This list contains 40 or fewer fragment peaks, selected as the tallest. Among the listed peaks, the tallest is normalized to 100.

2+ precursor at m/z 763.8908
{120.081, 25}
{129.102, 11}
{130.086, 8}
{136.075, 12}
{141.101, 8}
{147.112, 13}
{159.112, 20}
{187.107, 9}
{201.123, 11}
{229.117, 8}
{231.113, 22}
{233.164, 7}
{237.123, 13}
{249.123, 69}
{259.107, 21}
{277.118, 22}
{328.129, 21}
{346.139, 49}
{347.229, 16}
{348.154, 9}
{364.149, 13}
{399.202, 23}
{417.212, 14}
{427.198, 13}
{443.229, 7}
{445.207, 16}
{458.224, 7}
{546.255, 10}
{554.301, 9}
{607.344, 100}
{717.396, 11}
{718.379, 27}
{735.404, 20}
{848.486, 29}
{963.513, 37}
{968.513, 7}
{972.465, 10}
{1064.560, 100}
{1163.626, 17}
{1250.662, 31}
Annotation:
y(1) +K 147.112
y(3) +SI 347.229
y(5) +PY 607.344
y(6) +Q 735.404
y(7) +I 848.486
y(8) +D 963.513
y(9) +T 1064.560
y(10) +V 1163.626
y(11) +S 1250.662
b(2) +EF 277.118
b(3) +S 364.149
y(1)-H2O 129.102
y(1)-NH3 130.086
y(6)-H2O 717.396
y(6)-NH3 718.379
b(2)-H2O 259.107
b(3)-H2O 346.139
b(4)-H2O 445.207
b(5)-H2O 546.255
a(2) 249.123
internal SV-CO 159.112
internal SV 187.107
internal VT 201.123
internal DI 229.117
internal PYS 348.154
internal TDIQ 458.224
F immonium 120.081
Y immonium 136.075
Interpretation: EFSVTDIQPYSIK
ID confidence: high, 99%
PTMs: none | Calculated monoisotopic mass: 1525.7664 Da | Bonds covered: 9 of 12 | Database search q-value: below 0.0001 | Residues whose order the peaks leave open: E1-F2, P9-Y10, S11-I12

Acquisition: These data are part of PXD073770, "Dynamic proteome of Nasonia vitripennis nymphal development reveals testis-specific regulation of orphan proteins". Organism: Nasonia vitripennis. The proteins were cleaved with trypsin. The instrument in this experiment was Q Exactive HF.